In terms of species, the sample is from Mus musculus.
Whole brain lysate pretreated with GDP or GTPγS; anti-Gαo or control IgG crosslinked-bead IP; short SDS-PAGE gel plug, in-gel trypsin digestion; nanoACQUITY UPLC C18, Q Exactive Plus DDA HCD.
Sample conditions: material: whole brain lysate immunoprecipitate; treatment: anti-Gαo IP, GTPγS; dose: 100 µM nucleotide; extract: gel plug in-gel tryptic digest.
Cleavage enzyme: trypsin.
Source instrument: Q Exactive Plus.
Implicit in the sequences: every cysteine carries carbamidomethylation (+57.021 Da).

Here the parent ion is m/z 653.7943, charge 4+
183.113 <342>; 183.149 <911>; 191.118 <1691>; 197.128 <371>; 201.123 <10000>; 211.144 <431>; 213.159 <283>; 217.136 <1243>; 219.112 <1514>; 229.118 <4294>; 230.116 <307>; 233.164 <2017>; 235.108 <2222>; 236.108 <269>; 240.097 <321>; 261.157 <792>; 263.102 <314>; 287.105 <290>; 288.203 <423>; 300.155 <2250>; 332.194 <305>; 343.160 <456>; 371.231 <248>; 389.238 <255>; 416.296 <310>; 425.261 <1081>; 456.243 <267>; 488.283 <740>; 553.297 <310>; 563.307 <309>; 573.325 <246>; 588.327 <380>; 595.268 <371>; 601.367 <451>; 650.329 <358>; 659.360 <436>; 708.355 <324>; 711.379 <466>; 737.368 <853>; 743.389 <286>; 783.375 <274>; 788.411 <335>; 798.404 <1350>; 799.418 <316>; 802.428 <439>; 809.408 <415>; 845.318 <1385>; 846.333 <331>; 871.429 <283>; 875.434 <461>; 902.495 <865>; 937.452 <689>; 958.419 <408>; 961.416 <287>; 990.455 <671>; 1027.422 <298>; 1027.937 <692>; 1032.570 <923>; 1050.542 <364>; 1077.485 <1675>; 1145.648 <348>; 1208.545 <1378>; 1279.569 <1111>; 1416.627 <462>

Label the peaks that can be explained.
191.118: int AF-CO | 201.123: a2 | 219.112: int AF | 229.118: b2 | 233.164: int FI-CO | 235.108: int AY | 261.157: int FI | 263.102: int DF | 288.203: y2 | 300.155: b3 | 332.194: int IAF | 425.261: y3 | 588.327: y4 | 659.360: y5 | 788.411: y6 | 875.434: y7 | 961.416: y16++ | 990.455: y8 | 1077.485: y9 | 1208.545: y10 | 1279.569: y11 | 1416.627: y12

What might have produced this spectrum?
DIAFIMDDFQHAMSDSEAYHLR
Certainty: near certain, 99%

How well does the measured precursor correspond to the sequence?
The error is +0.4 ppm relative to the theoretical m/z of 653.7941.

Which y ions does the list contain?
y2, y3, y4, y5, y6, y7, y8, y9, y10, y11, y12 and y16.

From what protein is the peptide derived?
Protein piccolo (Pclo, Q9QYX7), residues 4345 to 4366.

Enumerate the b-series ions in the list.
b2 and b3.